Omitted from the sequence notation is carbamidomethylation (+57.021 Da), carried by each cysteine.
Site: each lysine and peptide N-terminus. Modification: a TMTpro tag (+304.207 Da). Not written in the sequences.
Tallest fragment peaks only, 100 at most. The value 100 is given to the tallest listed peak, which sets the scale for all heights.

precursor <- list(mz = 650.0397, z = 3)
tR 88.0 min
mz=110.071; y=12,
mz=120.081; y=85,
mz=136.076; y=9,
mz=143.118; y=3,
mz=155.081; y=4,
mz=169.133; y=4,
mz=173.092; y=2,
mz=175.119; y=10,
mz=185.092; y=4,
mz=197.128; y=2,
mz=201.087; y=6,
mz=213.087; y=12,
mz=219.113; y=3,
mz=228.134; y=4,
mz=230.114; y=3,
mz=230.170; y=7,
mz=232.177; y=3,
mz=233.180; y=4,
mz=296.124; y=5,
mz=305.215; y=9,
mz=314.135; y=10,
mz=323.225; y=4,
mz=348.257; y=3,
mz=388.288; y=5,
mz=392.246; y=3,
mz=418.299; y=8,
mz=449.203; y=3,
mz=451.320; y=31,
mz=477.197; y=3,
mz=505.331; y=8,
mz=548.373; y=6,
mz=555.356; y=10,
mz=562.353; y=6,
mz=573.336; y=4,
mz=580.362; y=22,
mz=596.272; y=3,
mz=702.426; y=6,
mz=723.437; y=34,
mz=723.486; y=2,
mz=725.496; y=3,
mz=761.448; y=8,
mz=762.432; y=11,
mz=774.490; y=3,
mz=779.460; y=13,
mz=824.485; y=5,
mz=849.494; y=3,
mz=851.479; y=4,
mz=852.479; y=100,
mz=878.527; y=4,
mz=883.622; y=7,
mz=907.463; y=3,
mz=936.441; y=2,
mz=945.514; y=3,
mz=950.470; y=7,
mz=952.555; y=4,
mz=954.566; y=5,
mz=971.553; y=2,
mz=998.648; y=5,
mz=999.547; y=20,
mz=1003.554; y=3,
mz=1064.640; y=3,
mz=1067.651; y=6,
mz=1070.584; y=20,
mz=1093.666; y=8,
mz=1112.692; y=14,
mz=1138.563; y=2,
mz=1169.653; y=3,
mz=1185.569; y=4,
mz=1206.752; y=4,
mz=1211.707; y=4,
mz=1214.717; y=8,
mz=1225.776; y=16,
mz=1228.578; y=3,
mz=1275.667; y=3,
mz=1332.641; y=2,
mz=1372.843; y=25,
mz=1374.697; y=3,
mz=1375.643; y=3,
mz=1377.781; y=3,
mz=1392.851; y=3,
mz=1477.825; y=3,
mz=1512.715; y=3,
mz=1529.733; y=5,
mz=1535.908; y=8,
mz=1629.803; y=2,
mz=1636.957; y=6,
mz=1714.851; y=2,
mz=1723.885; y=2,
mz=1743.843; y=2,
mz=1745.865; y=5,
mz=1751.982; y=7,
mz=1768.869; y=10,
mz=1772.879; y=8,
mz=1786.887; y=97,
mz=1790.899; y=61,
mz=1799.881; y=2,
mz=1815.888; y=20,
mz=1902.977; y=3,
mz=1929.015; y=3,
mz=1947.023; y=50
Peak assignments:
- y1 +K, 451.320
- y2 +E, 580.362
- y4 +QA, 779.460
- y5 +V, 878.527
- b1 +S, 392.246
- b2 +L, 505.331
- b4 +FA, 723.437
- b5 +E, 852.479
- b6 +F, 999.547
- b7 +A, 1070.584
- b8 +V, 1169.653
- y2-H2O, 562.353
- y4-H2O, 761.448
- y4-NH3, 762.432
- a5, 824.485
- a6, 971.553
- imm(F), 120.081
- tag ion, 305.215
Possible peptides:
  SLFAEFAVQAEK (0.99)
Chemical formula: C78[13C]14H144N16[15N]4O25
Calculated mass: 1947.0963 Da
Precursor error: +0.5 ppm
Intensity explained: 38%
Bonds covered: 9 of 11
Order not fixed by the main ion series: F3-A4, Q9-A10

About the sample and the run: Organism(s): Rattus norvegicus. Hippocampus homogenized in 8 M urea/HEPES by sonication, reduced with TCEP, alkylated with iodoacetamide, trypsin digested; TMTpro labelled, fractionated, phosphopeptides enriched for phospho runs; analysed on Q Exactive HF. The sample: material: hippocampus; time: aged (70 weeks old at start); tmt mix: ethanol gavage and water gavage rats; fraction: 10. The sample was digested using trypsin. Spectra from Q Exactive HF.